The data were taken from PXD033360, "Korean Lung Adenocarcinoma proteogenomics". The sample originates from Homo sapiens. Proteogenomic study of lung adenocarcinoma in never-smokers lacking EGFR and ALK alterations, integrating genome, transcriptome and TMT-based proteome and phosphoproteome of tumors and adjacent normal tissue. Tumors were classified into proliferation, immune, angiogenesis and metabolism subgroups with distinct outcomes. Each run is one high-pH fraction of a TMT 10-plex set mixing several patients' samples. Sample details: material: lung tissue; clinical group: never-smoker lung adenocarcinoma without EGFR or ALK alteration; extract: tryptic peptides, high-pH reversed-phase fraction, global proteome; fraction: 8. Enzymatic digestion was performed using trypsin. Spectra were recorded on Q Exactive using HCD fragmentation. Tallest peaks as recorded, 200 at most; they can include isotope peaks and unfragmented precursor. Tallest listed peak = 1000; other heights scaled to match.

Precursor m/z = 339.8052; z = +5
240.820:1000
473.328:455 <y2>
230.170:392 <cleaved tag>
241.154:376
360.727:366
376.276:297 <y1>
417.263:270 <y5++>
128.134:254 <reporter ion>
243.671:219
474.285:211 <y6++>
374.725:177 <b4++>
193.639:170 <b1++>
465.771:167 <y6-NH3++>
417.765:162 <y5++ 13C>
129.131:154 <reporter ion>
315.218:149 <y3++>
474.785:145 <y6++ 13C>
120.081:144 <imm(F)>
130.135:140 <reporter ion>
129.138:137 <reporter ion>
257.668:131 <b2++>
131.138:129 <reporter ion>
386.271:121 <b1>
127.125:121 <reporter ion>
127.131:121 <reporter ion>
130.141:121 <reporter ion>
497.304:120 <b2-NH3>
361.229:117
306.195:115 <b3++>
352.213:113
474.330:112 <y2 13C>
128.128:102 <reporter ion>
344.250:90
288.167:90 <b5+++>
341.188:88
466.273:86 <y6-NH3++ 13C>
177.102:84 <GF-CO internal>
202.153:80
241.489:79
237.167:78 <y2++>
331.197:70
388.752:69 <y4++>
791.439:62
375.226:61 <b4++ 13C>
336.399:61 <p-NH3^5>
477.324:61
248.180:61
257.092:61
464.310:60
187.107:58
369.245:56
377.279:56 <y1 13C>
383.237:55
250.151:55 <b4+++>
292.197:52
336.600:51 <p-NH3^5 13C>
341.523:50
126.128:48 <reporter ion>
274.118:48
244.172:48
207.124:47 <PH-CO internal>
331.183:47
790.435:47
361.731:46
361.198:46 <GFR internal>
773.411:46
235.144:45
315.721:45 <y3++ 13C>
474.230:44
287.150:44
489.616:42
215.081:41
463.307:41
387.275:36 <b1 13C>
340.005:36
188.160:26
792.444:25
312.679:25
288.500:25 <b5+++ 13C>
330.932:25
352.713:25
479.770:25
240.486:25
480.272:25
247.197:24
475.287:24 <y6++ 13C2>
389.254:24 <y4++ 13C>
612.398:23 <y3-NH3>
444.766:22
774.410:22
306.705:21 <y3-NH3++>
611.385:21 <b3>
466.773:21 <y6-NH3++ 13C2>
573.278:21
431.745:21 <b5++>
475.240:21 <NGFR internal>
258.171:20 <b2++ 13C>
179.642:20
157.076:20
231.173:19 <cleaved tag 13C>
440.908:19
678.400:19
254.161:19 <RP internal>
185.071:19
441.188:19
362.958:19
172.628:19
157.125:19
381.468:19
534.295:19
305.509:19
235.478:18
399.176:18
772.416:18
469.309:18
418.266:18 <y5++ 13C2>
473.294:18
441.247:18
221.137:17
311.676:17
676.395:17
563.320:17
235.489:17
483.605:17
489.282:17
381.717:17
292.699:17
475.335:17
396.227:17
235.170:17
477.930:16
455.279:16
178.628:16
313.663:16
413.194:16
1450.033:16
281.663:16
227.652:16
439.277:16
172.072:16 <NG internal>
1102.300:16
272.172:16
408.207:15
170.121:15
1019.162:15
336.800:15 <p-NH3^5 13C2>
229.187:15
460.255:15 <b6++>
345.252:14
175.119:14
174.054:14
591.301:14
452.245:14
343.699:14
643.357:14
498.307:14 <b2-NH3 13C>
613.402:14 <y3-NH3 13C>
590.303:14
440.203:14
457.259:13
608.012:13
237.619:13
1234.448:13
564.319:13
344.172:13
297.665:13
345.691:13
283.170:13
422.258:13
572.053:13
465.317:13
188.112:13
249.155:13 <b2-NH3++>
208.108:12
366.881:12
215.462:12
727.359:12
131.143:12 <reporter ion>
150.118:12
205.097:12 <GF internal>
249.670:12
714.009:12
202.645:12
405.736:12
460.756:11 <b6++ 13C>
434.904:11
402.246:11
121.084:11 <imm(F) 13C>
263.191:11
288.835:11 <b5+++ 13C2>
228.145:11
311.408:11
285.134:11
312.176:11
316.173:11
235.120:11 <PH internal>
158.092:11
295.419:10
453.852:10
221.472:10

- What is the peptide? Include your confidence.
  (+229.16)-RQPHNGFRPK(+229.16)
Posterior probability: 0.99

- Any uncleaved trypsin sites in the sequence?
  1 left uncut: after R1.

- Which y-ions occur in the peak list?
  y1, y2, y3, y4, y5 and y6.

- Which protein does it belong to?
  SPATS2-like protein (SPATS2L, Q9NUQ6), residues 473 to 482.